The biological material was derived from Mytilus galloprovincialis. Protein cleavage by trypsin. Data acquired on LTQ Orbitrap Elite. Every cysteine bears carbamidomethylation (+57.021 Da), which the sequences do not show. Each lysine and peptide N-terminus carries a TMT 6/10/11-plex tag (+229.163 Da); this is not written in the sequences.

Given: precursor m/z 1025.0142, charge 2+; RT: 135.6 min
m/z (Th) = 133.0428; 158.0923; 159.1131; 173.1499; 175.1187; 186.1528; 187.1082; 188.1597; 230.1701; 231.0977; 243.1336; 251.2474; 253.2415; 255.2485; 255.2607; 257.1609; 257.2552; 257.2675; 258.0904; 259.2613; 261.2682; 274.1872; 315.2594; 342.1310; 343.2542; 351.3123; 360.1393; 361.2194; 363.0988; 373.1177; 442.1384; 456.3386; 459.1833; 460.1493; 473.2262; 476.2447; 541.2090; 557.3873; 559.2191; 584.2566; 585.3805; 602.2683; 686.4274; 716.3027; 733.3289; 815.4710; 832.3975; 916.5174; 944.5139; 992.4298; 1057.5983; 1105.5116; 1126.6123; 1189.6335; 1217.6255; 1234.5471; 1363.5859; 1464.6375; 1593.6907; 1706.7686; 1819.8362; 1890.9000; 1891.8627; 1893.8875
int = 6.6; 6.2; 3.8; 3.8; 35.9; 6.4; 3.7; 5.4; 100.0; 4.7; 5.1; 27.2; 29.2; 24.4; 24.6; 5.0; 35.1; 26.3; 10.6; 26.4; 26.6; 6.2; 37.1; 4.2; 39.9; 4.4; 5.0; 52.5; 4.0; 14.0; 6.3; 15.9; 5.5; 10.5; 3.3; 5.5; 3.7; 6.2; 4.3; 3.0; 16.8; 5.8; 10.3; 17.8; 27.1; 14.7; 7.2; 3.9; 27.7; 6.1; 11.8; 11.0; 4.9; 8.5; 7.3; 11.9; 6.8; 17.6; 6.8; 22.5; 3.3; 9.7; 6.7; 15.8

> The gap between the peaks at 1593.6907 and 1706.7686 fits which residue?
Observed 113.0779, residue mass 113.0841, matched to leucine or isoleucine (L/I).

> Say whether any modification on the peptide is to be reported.
No modification to report.

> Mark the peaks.
- 175.1187: y1 +R
- 274.1872: y2 +V
- 361.2194: y3 +S
- 476.2447: y4 +D
- 733.3289: y6 +PC
- 832.3975: y7 +V
- 992.4298: y8 +C
- 1105.5116: y9 +L
- 1234.5471: y10 +E
- 1363.5859: y11 +E
- 1464.6375: y12 +T
- 1593.6907: y13 +E
- 1706.7686: y14 +L
- 343.2542: b1 +I
- 456.3386: b2 +L
- 585.3805: b3 +E
- 686.4274: b4 +T
- 815.4710: b5 +E
- 944.5139: b6 +E
- 1057.5983: b7 +L
- 1217.6255: b8 +C
- 158.0923: y1-17
- 257.1609: y2-17
- 716.3027: y6-17
- 315.2594: a1
- 557.3873: a3
- 916.5174: a6
- 1189.6335: a8
- 159.1131: internal SV-28
- 187.1082: internal SV
- 231.0977: internal ET
- 243.1336: internal LE
- 258.0904: internal PC
- 342.1310: internal ETE-18
- 360.1393: internal ETE
- 363.0988: internal CDS
- 373.1177: internal PCD
- 460.1493: internal PCDS
- 473.2262: internal LETE
- 559.2191: internal PCDSV
- 133.0428: imm. C(cam)
- 230.1701: intact tag

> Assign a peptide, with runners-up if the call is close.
{"ILETEELCVPCDSVR": "99%"}

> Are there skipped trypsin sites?
Zero missed sites.

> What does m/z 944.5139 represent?
The peak at m/z 944.5139 is b6: the first 6 residues (ILETEE), charge 1+.

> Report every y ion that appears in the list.
y1, y2, y3, y4, y6, y7, y8, y9, y10, y11, y12, y13 and y14.

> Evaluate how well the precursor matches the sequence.
Using the theoretical m/z of 1025.0133, one obtains an error of +0.8 ppm.